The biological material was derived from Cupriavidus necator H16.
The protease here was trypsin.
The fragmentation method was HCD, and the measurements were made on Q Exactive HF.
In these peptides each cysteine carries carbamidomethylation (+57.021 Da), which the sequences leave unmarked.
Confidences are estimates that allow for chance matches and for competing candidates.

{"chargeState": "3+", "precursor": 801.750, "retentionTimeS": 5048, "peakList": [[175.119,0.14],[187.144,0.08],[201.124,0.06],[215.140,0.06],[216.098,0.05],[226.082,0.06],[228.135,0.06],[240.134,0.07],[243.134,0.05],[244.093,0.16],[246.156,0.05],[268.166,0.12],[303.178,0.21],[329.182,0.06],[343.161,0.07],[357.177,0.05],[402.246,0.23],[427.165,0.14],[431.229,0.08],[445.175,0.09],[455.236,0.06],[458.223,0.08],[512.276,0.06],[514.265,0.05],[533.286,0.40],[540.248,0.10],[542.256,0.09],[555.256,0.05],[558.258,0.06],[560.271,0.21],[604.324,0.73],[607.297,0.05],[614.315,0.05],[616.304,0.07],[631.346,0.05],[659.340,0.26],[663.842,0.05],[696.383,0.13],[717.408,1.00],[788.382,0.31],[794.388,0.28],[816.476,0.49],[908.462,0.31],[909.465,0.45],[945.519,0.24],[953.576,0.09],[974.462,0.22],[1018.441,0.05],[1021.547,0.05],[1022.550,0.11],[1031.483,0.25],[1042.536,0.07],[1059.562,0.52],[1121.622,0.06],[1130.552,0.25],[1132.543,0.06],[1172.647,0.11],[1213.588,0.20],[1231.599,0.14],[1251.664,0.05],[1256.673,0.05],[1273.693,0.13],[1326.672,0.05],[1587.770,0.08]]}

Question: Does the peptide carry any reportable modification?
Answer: The answer is no.

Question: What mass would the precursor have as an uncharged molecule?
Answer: 2402.228 Da, where the mass equals 3 times (m/z − 1.00728).

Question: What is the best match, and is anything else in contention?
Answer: {"PGIYEVEWGVTLNEVLAMVGAR": "firm, 99%"}

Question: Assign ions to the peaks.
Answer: 717.408 -> y7 | 604.324 -> y6 | 1059.562 -> y10 | 816.476 -> y8 | 533.286 -> y5 | 788.382 -> b7 | 659.340 -> b6 | 1130.552 -> b10 | 1031.483 -> b9 | 945.519 -> y9 | 402.246 -> y4 | 974.462 -> b8 | 560.271 -> b5 | 303.178 -> y3 | 1213.588 -> b11-H2O | 244.093 -> int NE | 175.119 -> y1 | 1231.599 -> b11 | 1273.693 -> y12 | 268.166 -> b3 | 1172.647 -> y11 | 542.256 -> b5-H2O | 1587.770 -> b14 | 431.229 -> b4 | 458.223 -> int TLNE | 187.144 -> int TL-CO | 343.161 -> int NEV | 1042.536 -> y10-NH3 | 226.082 -> int NE-H2O | 329.182 -> int TLN | 228.135 -> int LN | 215.140 -> int TL | 201.124 -> int VT | 357.177 -> int LNE | 1326.672 -> b12-H2O | 246.156 -> y2 | 216.098 -> int NE-CO | 1256.673 -> y12-NH3 | 631.346 -> a6

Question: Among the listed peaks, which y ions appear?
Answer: y1, y2, y3, y4, y5, y6, y7, y8, y9, y10, y11 and y12.

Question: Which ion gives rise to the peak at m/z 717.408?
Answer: m/z 717.408 is y7: the last 7 residues (LAMVGAR), charge 1+.